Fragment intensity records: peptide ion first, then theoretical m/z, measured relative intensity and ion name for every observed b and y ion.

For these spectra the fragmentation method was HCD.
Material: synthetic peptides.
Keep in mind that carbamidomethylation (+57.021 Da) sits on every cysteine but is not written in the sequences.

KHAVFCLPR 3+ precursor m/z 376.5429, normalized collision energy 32
(136.5895, 4) "y2^2"
(169.1028, 1) "b3^2"
(175.1190, 46) "y1"
(193.1315, 1) "y3^2"
(218.6370, 1) "b4^2"
(266.1612, 15) "b2"
(272.1717, 100) "y2"
(273.1469, 1) "y4^2"
(292.1712, 3) "b5^2"
(337.1983, 16) "b3"
(346.6811, 1) "y5^2"
(372.1865, 1) "b6^2"
(385.2558, 45) "y3"
(436.2667, 17) "b4"
(500.2633, 1) "y8^2"
(545.2864, 66) "y4"
(583.3351, 7) "b5"
(692.3549, 18) "y5"
(743.3657, 5) "b6"
(791.4233, 1) "y6"
(862.4604, 1) "y7"

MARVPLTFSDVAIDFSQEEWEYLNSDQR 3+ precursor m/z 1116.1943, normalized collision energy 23
(175.1190, 13) "y1"
(303.1775, 33) "y2"
(359.1860, 5) "b3"
(418.2045, 20) "y3"
(458.2544, 22) "b4"
(458.7573, 1) "b8^2"
(505.2365, 49) "y4"
(559.7868, 22) "b10^2"
(605.7780, 4) "y9^2"
(609.3210, 24) "b11^2"
(619.2794, 100) "y5"
(644.8395, 38) "b12^2"
(668.3912, 14) "b6"
(670.2993, 2) "y10^2"
(701.3816, 12) "b13^2"
(732.3635, 66) "y6"
(734.8206, 1) "y11^2"
(758.8951, 19) "b14^2"
(769.4389, 8) "b7"
(798.8499, 4) "y12^2"
(832.4293, 13) "b15^2"
(842.3659, 4) "y13^2"
(875.9453, 7) "b16^2"
(895.4268, 81) "y7"
(915.9001, 5) "y14^2"
(939.9745, 7) "b17^2"
(973.4136, 2) "y15^2"
(1003.5394, 4) "b9"
(1004.4958, 16) "b18^2"
(1024.4694, 54) "y8"
(1029.9556, 2) "y16^2"
(1065.4741, 2) "y17^2"
(1069.0172, 17) "b19^2"
(1118.5663, 14) "b10"
(1162.0568, 9) "b20^2"
(1210.5487, 42) "y9"
(1217.6348, 21) "b11"
(1226.5781, 13) "b21^2"
(1288.6719, 19) "b12"
(1308.1097, 6) "b22^2"
(1339.5913, 25) "y10"
(1364.6519, 4) "b23^2"
(1401.7559, 19) "b13"
(1468.6339, 18) "y11"
(1516.7828, 9) "b14"
(1596.6925, 6) "y12"
(1663.8512, 6) "b15"
(1683.7245, 7) "y13"
(1750.8833, 3) "b16"
(1830.7930, 2) "y14"
(1945.8198, 5) "y15"

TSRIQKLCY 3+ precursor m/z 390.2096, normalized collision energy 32
(173.0977, 5) "b3^2"
(182.0812, 64) "y1"
(342.1118, 100) "y2"
(345.1881, 20) "b3"
(414.2585, 5) "b7^2"
(455.1959, 5) "y3"
(458.2722, 7) "b4"
(490.7709, 15) "y7^2"
(534.2869, 94) "y8^2"
(583.2908, 17) "y4"
(586.3307, 25) "b5"
(714.4257, 13) "b6"

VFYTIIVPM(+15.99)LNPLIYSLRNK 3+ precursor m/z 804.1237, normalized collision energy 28
(147.1128, 2) "y1"
(247.1441, 18) "b2"
(261.1557, 1) "y2"
(410.2074, 4) "b3"
(511.2551, 8) "b4"
(617.3729, 3) "y5"
(624.3392, 7) "b5"
(737.4232, 5) "b6"
(780.4363, 7) "y6"
(787.9398, 100) "y13^2"
(837.4740, 27) "y14^2"
(893.5203, 2) "y7"
(894.0161, 33) "y15^2"
(950.5580, 11) "y16^2"
(1001.0819, 10) "y17^2"
(1082.6135, 9) "y18^2"
(1103.6571, 7) "y9"
(1217.7001, 2) "y10"
(1330.7842, 1) "y11"
(1574.8723, 5) "y13"

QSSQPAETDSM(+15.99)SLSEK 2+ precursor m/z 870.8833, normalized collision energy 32
(147.1128, 6) "y1"
(216.0979, 43) "b2"
(276.1554, 3) "y2"
(303.1299, 21) "b3"
(363.1874, 18) "y3"
(431.1885, 16) "b4"
(476.2715, 4) "y4"
(528.2413, 1) "b5"
(563.3035, 9) "y5"
(599.2784, 2) "b6"
(655.7927, 37) "y12^2"
(710.3389, 5) "y6"
(719.8220, 1) "y13^2"
(728.3210, 2) "b7"
(797.3710, 14) "y7"
(912.3979, 13) "y8"
(1013.4456, 28) "y9"
(1142.4882, 18) "y10"
(1213.5253, 13) "y11"
(1310.5780, 100) "y12"
(1438.6366, 1) "y13"
(1525.6687, 5) "y14"
(1612.7007, 2) "y15"

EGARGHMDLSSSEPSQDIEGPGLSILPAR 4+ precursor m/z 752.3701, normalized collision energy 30
(172.1080, 3) "y3^2"
(175.1190, 15) "y1"
(187.0713, 3) "b2"
(343.2088, 53) "y3"
(427.6823, 20) "b8^2"
(456.2929, 47) "y4"
(462.2873, 23) "y9^2"
(484.2244, 17) "b9^2"
(490.7980, 6) "y10^2"
(527.7404, 11) "b10^2"
(569.3770, 33) "y5"
(595.5883, 3) "b17^3"
(608.2899, 11) "b6"
(614.7724, 8) "b12^2"
(656.4090, 100) "y6"
(679.2937, 38) "b13^2"
(727.8201, 6) "b14^2"
(739.3304, 8) "b7"
(769.4930, 18) "y7"
(771.3361, 7) "b15^2"
(826.5145, 23) "y8"
(835.3654, 6) "b16^2"
(854.3574, 19) "b8"
(892.8788, 48) "b17^2"
(923.5673, 50) "y9"
(949.4209, 12) "b18^2"
(967.4414, 11) "b9"
(980.5887, 56) "y10"
(1013.9422, 10) "b19^2"
(1042.4529, 10) "b20^2"
(1054.4735, 11) "b10"
(1109.6313, 43) "y11"
(1119.4900, 6) "b22^2"
(1141.5055, 6) "b11"
(1228.5375, 5) "b12"
(1337.7423, 6) "y13"
(1357.5801, 44) "b13"

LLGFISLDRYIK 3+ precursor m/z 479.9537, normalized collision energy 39
(147.1128, 33) "y1"
(227.1754, 21) "b2"
(260.1969, 6) "y2"
(284.1969, 5) "b3"
(447.7558, 13) "y7^2"
(504.2979, 14) "y8^2"
(579.3613, 20) "y4"
(606.3428, 9) "y10^2"
(694.3882, 15) "y5"
(807.4723, 17) "y6"
(894.5043, 100) "y7"
(1007.5884, 25) "y8"
(1211.6783, 4) "y10"

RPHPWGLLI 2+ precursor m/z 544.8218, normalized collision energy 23
(132.1019, 16) "y1"
(245.1860, 36) "y2"
(254.1611, 100) "b2"
(366.1904, 12) "b6^2"
(391.2201, 20) "b3"
(422.7325, 71) "b7^2"
(479.2745, 78) "b8^2"
(601.3708, 8) "y5"
(674.3521, 7) "b5"
(698.4236, 16) "y6"
(731.3736, 8) "b6"
(835.4825, 49) "y7"
(844.4576, 65) "b7"
(957.5417, 17) "b8"

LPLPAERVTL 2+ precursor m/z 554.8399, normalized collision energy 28
(132.1019, 1) "y1"
(211.1441, 44) "b2"
(233.1496, 1) "y2"
(324.2282, 16) "b3"
(389.2345, 1) "b7^2"
(393.2294, 32) "y7^2"
(421.2809, 1) "b4"
(438.7687, 1) "b8^2"
(449.7715, 9) "y8^2"
(488.3191, 1) "y4"
(489.2926, 2) "b9^2"
(492.3181, 1) "b5"
(498.2979, 19) "y9^2"
(617.3617, 2) "y5"
(621.3607, 1) "b6"
(688.3988, 5) "y6"
(777.4617, 1) "b7"
(785.4516, 100) "y7"
(876.5302, 1) "b8"
(898.5356, 18) "y8"
(977.5778, 1) "b9"
(995.5884, 6) "y9"

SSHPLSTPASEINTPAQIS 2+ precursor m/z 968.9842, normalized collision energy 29
(106.0499, 8) "y1"
(110.0706, 8) "imm H"
(219.1339, 8) "y2"
(312.1302, 37) "b3"
(347.1925, 17) "y3"
(409.1830, 3) "b4"
(418.2296, 2) "y4"
(515.2824, 100) "y5"
(522.2671, 21) "b5"
(547.7593, 7) "b11^2"
(604.3013, 5) "b12^2"
(609.2991, 14) "b6"
(616.3301, 16) "y6"
(661.3228, 6) "b13^2"
(710.3468, 29) "b7"
(711.8466, 28) "b14^2"
(730.3730, 5) "y7"
(760.3730, 2) "b15^2"
(795.8915, 15) "b16^2"
(807.3995, 1) "b8"
(859.9208, 11) "b17^2"
(878.4366, 11) "b9"
(916.4629, 8) "b18^2"
(965.4687, 5) "b10"
(1094.5112, 23) "b11"
(1207.5953, 25) "b12"
(1227.6216, 3) "y12"
(1321.6383, 23) "b13"
(1422.6859, 52) "b14"
(1590.7759, 9) "b16"
(1718.8344, 2) "b17"

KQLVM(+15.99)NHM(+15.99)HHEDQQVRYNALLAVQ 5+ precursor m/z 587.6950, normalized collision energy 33
(147.0764, 100) "y1"
(246.1448, 13) "y2"
(257.1608, 2) "b2"
(317.1819, 1) "y3"
(370.2449, 2) "b3"
(434.2289, 1) "b7^2"
(469.3133, 2) "b4"
(507.7466, 1) "b8^2"
(511.5626, 1) "b12^3"
(554.2488, 1) "b13^3"
(576.2761, 1) "b9^2"
(616.3487, 1) "b5"
(644.8055, 2) "b10^2"
(681.9915, 1) "b16^3"
(709.3268, 2) "b11^2"
(766.8403, 3) "b12^2"
(774.3603, 20) "b18^3"
(798.0393, 53) "b19^3"
(835.7340, 38) "b20^3"
(873.4286, 9) "b21^3"
(897.1077, 3) "b22^3"
(1196.5553, 2) "b19^2"
(1253.0973, 2) "b20^2"

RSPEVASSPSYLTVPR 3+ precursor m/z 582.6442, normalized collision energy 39
(175.1190, 28) "y1"
(186.1237, 2) "y3^2"
(235.6215, 2) "b4^2"
(244.1404, 7) "b2"
(272.1717, 42) "y2"
(285.1557, 4) "b5^2"
(320.6743, 5) "b6^2"
(341.1932, 3) "b3"
(364.1903, 5) "b7^2"
(371.2401, 21) "y3"
(466.7636, 6) "y8^2"
(470.2358, 92) "b4"
(472.2878, 100) "y4"
(569.3042, 73) "b5"
(585.3719, 66) "y5"
(640.3413, 43) "b6"
(727.3734, 24) "b7"
(748.4352, 52) "y6"
(786.4069, 45) "b15^2"
(814.4053, 34) "b8"
(835.4672, 59) "y7"
(932.5200, 62) "y8"
(998.4902, 12) "b10"
(1019.5520, 8) "y9"
(1106.5841, 9) "y10"
(1161.5535, 4) "b11"
(1177.6212, 2) "y11"

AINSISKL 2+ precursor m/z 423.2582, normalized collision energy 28
(132.1019, 6) "y1"
(185.1284, 54) "b2"
(230.6601, 1) "y4^2"
(260.1969, 25) "y2"
(274.1761, 1) "y5^2"
(299.1714, 9) "b3"
(331.1976, 3) "y6^2"
(347.2289, 52) "y3"
(386.2034, 5) "b4"
(387.7396, 3) "y7^2"
(460.3130, 17) "y4"
(499.2875, 1) "b5"
(547.3450, 27) "y5"
(586.3195, 1) "b6"
(661.3879, 100) "y6"
(714.4145, 1) "b7"
(774.4720, 3) "y7"

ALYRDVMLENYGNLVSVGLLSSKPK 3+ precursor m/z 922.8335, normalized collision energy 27
(147.1128, 16) "y1"
(244.1656, 18) "y2"
(459.2926, 7) "y4"
(546.2813, 14) "b9^2"
(546.3246, 8) "y5"
(557.8452, 10) "y11^2"
(603.3028, 13) "b10^2"
(614.3872, 8) "y12^2"
(659.4086, 13) "y6"
(671.4086, 6) "y13^2"
(684.8345, 22) "b11^2"
(713.3452, 15) "b12^2"
(718.3882, 12) "b6"
(770.3666, 25) "b13^2"
(826.9087, 100) "b14^2"
(829.5142, 46) "y8"
(838.4725, 7) "y16^2"
(849.4287, 29) "b7"
(928.5826, 27) "y9"
(962.5128, 30) "b8"
(998.0038, 6) "b18^2"
(1015.6146, 100) "y10"
(1091.5554, 37) "b9"
(1114.6830, 70) "y11"
(1154.6039, 9) "b21^2"
(1205.5983, 22) "b10"
(1227.7671, 7) "y12"
(1341.8101, 6) "y13"
(1368.6616, 10) "b11"
(1398.8315, 17) "y14"
(1425.6831, 10) "b12"
(1539.7261, 8) "b13"
(1652.8101, 10) "b14"